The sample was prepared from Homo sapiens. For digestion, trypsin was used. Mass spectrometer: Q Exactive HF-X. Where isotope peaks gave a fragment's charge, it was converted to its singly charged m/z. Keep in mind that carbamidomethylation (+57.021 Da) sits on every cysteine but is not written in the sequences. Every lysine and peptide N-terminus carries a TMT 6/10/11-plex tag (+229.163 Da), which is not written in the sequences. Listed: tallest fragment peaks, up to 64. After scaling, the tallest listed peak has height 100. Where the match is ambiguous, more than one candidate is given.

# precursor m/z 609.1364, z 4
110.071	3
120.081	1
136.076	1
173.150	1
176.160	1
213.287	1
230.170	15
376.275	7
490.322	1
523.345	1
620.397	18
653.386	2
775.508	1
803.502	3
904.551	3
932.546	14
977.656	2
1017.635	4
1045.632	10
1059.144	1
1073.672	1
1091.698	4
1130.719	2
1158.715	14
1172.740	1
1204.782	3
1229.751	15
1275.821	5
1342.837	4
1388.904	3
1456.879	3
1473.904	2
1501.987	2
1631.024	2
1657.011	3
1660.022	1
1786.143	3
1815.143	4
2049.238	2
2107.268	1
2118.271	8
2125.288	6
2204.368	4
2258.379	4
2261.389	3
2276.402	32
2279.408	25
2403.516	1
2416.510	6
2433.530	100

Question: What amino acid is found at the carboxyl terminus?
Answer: Lysine, written K.

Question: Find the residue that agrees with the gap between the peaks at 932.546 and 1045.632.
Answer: gap=113.086; residue=leucine or isoleucine (L/I); residue mass=113.084

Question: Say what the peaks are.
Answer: 376.275 -> y1 +K, 523.345 -> y2 +F, 620.397 -> y3 +P, 977.656 -> y4 +K, 1091.698 -> y5 +N, 1204.782 -> y6 +I, 1275.821 -> y7 +A, 1388.904 -> y8 +L, 1501.987 -> y9 +I, 1631.024 -> y10 +E, 803.502 -> b3 +SKE, 932.546 -> b4 +E, 1045.632 -> b5 +I, 1158.715 -> b6 +L, 1229.751 -> b7 +A, 1342.837 -> b8 +I, 1456.879 -> b9 +N, 775.508 -> a3, 904.551 -> a4, 1017.635 -> a5, 1130.719 -> a6, 2433.530 -> p, 120.081 -> Imm-F, 230.170 -> cleaved tag

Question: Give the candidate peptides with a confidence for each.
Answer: SKEEILAINKPFK
Confidence: firm, 99%

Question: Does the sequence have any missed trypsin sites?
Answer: Count: 1. Location: after K2.

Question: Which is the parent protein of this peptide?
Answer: Cocaine esterase (CES2, O00748), residues 296 to 308.

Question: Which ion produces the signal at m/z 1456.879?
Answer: Peak at m/z 1456.879, assigned b9: the first 9 residues (SKEEILAIN), charge 1+.

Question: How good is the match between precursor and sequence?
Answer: Calculated m/z 609.1367 implies an error of -0.5 ppm.